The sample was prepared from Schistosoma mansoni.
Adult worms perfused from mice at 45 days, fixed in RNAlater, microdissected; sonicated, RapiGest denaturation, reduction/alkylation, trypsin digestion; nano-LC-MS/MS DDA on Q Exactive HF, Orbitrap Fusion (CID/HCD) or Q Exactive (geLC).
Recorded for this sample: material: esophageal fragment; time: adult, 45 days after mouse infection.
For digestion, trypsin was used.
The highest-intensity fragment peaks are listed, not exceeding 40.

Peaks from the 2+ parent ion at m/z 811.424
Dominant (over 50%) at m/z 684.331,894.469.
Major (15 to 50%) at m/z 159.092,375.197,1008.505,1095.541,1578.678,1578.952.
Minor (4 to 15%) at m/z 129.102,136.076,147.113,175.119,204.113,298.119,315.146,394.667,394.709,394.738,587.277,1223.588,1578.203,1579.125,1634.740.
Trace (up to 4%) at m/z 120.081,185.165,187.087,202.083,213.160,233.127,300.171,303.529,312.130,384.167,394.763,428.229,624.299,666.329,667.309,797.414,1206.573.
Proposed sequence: VLWQSNPLPPDAER
Reliability: 99%
Elemental formula: C73H112N20O22 | Calculated mass: 1620.8260 Da | Cleavages seen: 9 of 13 | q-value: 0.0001
Peak labels: imm W at 159.092, y1 at 175.119, a2 at 185.165, internal-SN at 202.083, b2 at 213.160, internal-LW at 300.171, internal-WQ at 315.146, y3 at 375.197, internal-LWQ at 428.229, y5 at 587.277, y6-NH3 at 667.309, y6 at 684.331, y7 at 797.414, y8 at 894.469, y9 at 1008.505, y10 at 1095.541, y11-NH3 at 1206.573